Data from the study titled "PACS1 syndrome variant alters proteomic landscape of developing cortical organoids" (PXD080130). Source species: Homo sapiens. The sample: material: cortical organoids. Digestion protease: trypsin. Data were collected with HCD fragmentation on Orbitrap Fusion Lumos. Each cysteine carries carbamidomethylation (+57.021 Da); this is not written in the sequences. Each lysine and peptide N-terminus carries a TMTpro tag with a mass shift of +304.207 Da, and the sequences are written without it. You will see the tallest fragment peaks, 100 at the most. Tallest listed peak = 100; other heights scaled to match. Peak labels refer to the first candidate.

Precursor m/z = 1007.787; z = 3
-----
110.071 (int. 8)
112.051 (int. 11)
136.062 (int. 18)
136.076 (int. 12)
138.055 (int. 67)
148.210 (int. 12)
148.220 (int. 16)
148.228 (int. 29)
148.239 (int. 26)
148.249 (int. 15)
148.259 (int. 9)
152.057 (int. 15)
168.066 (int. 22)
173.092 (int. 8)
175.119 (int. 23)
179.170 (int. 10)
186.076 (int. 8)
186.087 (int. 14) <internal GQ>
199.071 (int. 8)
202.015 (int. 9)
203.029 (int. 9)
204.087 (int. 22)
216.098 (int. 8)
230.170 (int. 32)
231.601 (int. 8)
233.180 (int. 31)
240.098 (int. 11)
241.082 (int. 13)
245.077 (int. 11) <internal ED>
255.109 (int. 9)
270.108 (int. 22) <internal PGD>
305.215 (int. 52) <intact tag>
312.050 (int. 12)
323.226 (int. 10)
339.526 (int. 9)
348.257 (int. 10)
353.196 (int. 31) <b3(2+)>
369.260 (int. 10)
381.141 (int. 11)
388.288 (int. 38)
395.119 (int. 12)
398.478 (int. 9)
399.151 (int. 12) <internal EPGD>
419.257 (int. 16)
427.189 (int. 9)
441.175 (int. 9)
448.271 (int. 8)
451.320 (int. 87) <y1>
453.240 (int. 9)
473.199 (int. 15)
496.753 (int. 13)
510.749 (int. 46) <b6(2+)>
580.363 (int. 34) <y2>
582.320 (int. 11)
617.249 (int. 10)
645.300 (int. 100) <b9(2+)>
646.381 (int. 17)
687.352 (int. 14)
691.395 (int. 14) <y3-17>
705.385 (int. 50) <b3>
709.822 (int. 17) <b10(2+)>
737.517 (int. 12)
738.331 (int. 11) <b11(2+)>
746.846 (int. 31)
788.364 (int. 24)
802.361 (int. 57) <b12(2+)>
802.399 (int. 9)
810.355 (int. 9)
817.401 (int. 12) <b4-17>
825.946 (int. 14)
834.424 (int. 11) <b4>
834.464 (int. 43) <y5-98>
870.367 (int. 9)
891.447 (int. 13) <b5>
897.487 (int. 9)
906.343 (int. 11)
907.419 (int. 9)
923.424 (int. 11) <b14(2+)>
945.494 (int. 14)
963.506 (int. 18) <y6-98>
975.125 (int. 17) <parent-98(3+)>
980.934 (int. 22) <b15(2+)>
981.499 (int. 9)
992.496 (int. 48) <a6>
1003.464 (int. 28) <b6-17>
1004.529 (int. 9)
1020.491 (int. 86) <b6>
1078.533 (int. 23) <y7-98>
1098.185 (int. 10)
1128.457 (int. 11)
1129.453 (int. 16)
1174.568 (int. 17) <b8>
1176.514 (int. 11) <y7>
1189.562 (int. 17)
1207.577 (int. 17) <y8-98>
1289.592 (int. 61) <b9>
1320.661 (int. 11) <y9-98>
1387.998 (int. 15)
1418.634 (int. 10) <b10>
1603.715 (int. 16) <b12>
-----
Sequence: REDEGEPGDEGQLEDEGS(+79.97)QEK
Probability correct: 0.99
Other candidates: -
Theoretical neutral mass: 3020.3381 Da
Share of listed intensity explained: 52%
Bonds covered: 13 of 20
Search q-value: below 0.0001
Protein match: Transcription elongation factor A protein-like 3 (TCEAL3, Q969E4)
Position in protein: 48-68
Species: Homo sapiens
Precursor neutral mass: 3020.339 Da
Order not shown by the fragments: R1-D3, P7-G8, L13-E14, E16-Q19